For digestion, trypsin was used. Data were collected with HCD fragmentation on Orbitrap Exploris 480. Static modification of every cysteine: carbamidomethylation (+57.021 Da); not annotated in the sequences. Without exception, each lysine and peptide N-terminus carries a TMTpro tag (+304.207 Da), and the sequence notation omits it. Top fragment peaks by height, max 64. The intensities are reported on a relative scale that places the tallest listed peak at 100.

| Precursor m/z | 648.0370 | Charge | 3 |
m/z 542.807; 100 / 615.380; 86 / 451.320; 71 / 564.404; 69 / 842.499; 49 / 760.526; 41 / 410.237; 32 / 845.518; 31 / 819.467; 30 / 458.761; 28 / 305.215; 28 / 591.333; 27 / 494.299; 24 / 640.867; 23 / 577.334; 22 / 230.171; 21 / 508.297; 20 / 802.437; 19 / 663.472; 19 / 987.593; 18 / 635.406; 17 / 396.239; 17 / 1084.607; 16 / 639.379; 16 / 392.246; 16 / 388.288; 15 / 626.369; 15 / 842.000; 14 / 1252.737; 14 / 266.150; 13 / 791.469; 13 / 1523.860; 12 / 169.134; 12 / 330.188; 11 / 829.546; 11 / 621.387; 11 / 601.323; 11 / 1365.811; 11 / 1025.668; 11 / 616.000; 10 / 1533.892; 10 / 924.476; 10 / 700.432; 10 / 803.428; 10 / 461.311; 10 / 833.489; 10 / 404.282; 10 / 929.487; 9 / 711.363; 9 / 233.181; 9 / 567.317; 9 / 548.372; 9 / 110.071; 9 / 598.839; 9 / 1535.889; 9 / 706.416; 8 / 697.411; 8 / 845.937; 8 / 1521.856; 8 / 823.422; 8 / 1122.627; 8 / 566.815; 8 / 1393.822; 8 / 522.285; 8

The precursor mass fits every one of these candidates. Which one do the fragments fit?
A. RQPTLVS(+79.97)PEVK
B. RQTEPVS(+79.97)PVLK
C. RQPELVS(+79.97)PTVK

Choice B, RQTEPVS(+79.97)PVLK.

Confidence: 99%
Ion assignments: 305.215 tag ion, 410.237 b4++, 451.320 y1+, 458.761 b5++, 461.311 b1+, 508.297 b6++, 542.807 b7-H3PO4++, 564.404 y2+, 591.333 b8-H3PO4++, 615.380 precursor-H3PO4+++, 640.867 b9-H3PO4++, 663.472 y3+, 697.411 b10-H3PO4++, 760.526 y4+, 791.469 a4+, 802.437 b4-NH3+, 819.467 b4+, 829.546 y5-H3PO4+, 1025.668 y7-H3PO4+, 1084.607 b7-H3PO4+, 1393.822 b10-H3PO4+